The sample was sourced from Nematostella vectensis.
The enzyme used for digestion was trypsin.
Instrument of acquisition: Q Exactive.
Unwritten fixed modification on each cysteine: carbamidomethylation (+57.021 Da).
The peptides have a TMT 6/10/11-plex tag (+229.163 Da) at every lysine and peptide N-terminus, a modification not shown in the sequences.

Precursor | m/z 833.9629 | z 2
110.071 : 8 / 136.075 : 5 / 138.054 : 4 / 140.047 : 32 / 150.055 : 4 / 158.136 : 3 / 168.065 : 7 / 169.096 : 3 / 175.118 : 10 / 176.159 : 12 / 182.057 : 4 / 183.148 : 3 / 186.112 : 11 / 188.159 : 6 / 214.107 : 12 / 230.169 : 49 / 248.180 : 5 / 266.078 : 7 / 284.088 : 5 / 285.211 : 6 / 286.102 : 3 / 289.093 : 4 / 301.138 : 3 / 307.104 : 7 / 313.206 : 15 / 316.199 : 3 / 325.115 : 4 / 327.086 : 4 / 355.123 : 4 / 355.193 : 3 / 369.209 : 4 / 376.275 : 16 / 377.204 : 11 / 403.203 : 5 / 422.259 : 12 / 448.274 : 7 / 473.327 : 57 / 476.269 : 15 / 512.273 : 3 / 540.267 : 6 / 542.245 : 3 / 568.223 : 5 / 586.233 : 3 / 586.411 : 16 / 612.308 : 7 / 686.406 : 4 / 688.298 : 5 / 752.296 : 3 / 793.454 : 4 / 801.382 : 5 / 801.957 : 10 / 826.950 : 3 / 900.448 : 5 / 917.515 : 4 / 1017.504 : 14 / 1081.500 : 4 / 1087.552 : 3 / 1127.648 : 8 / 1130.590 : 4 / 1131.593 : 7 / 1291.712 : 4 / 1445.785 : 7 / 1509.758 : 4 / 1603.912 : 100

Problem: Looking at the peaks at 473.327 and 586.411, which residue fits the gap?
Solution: The separation is 113.084, consistent with leucine or isoleucine (L/I) at residue mass 113.084.

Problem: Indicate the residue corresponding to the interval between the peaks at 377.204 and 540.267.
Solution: The gap is 163.063, which matches tyrosine (Y), residue mass 163.063.

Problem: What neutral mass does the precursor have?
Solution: Subtract 1.00728 from the m/z and multiply the result by 2: 1665.911 Da.

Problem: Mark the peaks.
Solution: imm(Y) at 136.075; intact tag at 230.169; y1 at 376.275; b1 at 377.204; y2 at 473.327; b2-CH4SO at 476.269; a2 at 512.273; b2 at 540.267; internal PISED at 542.245; y3 at 586.411; b4-CH4SO at 686.406; parent-CH4SO++ at 801.957; y6 at 917.515; b7-CH4SO at 1017.504; b7 at 1081.500; y8 at 1127.648; b8-CH4SO at 1130.590

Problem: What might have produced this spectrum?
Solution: M[Oxidation]YPISEDIPK (confidence 99%)